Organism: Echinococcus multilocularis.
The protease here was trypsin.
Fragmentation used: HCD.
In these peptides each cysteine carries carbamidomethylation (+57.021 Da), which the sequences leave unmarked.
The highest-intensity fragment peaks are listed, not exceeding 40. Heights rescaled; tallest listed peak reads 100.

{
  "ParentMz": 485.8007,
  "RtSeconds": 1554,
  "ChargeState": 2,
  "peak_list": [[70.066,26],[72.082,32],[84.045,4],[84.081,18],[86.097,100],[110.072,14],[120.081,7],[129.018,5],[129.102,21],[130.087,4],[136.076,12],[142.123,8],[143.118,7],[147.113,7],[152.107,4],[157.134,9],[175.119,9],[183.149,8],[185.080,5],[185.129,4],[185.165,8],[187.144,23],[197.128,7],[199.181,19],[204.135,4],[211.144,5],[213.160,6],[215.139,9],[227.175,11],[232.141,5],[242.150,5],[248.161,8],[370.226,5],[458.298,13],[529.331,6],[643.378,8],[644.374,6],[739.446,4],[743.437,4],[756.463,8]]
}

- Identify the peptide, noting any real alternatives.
  1. LTLNAPITK (confidence 99%)

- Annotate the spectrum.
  {"86.10": "immonium L/I", "70.07": "immonium P", "187.14": "a2", "129.10": "y1-H2O", "84.08": "immonium K-NH3", "458.30": "y4", "215.14": "b2", "643.38": "y6", "183.15": "PI-CO internal", "756.46": "y7", "248.16": "y2", "147.11": "y1", "197.13": "b2-H2O", "529.33": "y5", "211.14": "PI internal", "130.09": "y1-NH3"}

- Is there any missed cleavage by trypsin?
  Missed cleavages: none.